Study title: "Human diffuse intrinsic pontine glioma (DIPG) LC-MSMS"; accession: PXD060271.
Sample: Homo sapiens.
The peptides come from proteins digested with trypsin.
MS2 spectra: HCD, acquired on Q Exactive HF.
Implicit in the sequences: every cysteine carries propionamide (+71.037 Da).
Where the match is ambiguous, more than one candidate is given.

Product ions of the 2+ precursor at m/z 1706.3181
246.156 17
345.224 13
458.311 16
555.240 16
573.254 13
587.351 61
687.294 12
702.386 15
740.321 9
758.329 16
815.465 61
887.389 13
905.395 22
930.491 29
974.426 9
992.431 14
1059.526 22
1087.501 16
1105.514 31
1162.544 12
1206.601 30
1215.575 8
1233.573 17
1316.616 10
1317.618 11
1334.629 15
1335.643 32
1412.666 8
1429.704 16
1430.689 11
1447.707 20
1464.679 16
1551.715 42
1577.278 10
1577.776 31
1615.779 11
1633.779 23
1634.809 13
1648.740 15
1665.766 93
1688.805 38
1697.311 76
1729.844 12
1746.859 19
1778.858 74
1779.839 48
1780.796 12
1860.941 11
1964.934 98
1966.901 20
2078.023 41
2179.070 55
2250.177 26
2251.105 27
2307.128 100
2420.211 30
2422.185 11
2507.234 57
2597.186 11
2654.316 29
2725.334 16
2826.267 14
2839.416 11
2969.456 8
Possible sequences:
1. EEGKENAFSLGATLWINSEEFEDLDEIVAR	confident
Protein's organism: Homo sapiens
Residues the ladder does not order: G3-E5, A29-R30
Explained peaks:
246.156 17 y2
345.224 13 y3
458.311 16 y4
555.240 16 b5-H2O
573.254 13 b5
587.351 61 y5
687.294 12 b6
702.386 15 y6
740.321 9 b7-H2O
758.329 16 b7
815.465 61 y7
887.389 13 b8-H2O
905.395 22 b8
930.491 29 y8
974.426 9 b9-H2O
992.431 14 b9
1059.526 22 y9
1087.501 16 b10-H2O
1105.514 31 b10
1162.544 12 b11
1206.601 30 y10
1215.575 8 b12-H2O
1233.573 17 b12
1316.616 10 b13-H2O
1317.618 11 b13-NH3
1334.629 15 b13
1335.643 32 y11
1412.666 8 ?
1429.704 16 b14-H2O
1430.689 11 b14-NH3
1447.707 20 b14
1464.679 16 y12
1551.715 42 y13
1577.278 10 y28++
1577.776 31 y28++ isotope
1615.779 11 b15-H2O
1633.779 23 b15
1634.809 13 ?
1648.740 15 y14-NH3
1665.766 93 y14
1688.805 38 ?
1697.311 76 p-H2O++
1729.844 12 b16-NH3
1746.859 19 b16
1778.858 74 y15
1779.839 48 ?
1780.796 12 ?
1860.941 11 b17
1964.934 98 y16
1966.901 20 ?
2078.023 41 y17
2179.070 55 y18
2250.177 26 ?
2251.105 27 ?
2307.128 100 y20
2420.211 30 y21
2422.185 11 ?
2507.234 57 y22
2597.186 11 b23
2654.316 29 y23
2725.334 16 y24
2826.267 14 ?
2839.416 11 y25
2969.456 8 ?